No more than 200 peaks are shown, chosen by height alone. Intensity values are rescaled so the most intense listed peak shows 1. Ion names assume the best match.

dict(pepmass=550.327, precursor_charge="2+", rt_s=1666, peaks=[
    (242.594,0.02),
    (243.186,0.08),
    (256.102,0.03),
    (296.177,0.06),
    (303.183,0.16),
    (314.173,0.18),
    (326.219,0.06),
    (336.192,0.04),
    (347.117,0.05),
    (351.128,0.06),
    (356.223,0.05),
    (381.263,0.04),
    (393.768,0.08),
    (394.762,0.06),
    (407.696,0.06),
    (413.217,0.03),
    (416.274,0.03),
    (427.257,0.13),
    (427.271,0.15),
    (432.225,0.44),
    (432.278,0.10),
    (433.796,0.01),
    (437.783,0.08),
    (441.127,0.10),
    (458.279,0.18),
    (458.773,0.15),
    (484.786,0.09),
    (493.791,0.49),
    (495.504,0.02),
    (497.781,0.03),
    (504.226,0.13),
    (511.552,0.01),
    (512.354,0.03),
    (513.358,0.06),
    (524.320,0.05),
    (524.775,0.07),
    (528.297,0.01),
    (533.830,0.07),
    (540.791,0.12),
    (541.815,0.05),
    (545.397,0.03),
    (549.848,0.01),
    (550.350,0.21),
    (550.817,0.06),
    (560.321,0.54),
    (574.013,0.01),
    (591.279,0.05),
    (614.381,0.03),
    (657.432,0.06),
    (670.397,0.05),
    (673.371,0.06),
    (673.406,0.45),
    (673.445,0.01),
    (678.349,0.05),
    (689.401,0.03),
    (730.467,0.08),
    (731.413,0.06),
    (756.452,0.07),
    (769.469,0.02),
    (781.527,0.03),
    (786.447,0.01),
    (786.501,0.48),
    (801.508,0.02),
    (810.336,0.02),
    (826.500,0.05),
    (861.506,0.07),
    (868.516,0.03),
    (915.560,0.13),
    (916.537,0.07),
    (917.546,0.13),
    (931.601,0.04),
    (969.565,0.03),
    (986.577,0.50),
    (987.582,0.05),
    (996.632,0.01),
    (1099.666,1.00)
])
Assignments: [(303.18, "y3"), (314.17, "b3"), (356.22, "ELL internal"), (427.26, "b4"), (432.23, "y4"), (458.28, "y8(2+)"), (484.79, "y9-H2O(2+)"), (493.79, "y9(2+)"), (541.82, "precursor-NH3(2+)"), (560.32, "y5"), (673.41, "y6"), (769.47, "y7-NH3"), (786.50, "y7"), (868.52, "b8"), (986.58, "y9"), (987.58, "y9 M+1"), (1099.67, "precursor")]
Rank 1: LAELLKEAGR
Est. probability: 0.99
Mods: none
Molecular formula: C48H86N14O15
Intensity explained: 59%
Source protein: Protein KINESIN LIGHT CHAIN-RELATED 1 (KLCR1, O81629)
Protein's organism: Arabidopsis thaliana
Precursor neutral mass: 1098.639 Da

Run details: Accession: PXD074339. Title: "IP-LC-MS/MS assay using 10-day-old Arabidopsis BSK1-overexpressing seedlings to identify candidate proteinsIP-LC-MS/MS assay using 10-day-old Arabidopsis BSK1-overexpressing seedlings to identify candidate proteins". Sample source (organism): Arabidopsis thaliana. Sample details: material: seedlings; time: 10 days; extract: anti-GFP immunoprecipitation. The proteins had been digested by trypsin. Run on timsTOF Pro, fragmented with CID.